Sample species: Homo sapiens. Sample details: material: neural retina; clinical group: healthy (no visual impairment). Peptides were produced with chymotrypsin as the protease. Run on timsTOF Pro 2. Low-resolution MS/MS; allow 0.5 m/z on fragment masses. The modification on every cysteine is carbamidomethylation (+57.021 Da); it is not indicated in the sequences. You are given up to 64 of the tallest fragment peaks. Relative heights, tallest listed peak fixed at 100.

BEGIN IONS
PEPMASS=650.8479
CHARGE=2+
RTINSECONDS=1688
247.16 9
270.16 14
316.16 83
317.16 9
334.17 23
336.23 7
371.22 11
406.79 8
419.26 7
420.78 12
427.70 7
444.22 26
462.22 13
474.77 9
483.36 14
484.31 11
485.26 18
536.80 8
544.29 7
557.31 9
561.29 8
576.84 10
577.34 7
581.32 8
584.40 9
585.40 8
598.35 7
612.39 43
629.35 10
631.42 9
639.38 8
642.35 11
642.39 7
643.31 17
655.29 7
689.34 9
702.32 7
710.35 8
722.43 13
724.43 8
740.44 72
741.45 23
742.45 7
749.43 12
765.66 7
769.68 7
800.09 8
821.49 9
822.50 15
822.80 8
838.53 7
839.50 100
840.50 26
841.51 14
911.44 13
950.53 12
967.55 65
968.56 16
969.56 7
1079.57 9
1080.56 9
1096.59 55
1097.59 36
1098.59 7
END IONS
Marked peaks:
316.16	y2-18
334.17	y2
444.22	y3-18
462.22	y3
483.36	b4
544.29	y4-17
561.29	y4
584.40	a5
612.39	b5
689.34	y5
722.43	b6-18
740.44	b6
741.45	b6 isotope
821.49	b7-18
822.50	b7-17
839.50	b7
840.50	b7 isotope
950.53	b8-17
967.55	b8
968.56	b8 isotope
1079.57	b9-17
1096.59	b9
1097.59	b9 isotope
Peptide call: KIQLEQVQEW (99%)
Modifications: none; Theoretical neutral mass: 1299.6823 Da; Precursor error: -0.8 ppm; Backbone bonds with an ion: 6 of 9; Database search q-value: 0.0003; Protein match: Dynactin subunit 1 (DCTN1, Q14203); Neutral mass: 1299.681 Da; Order taken from the database: K1-L4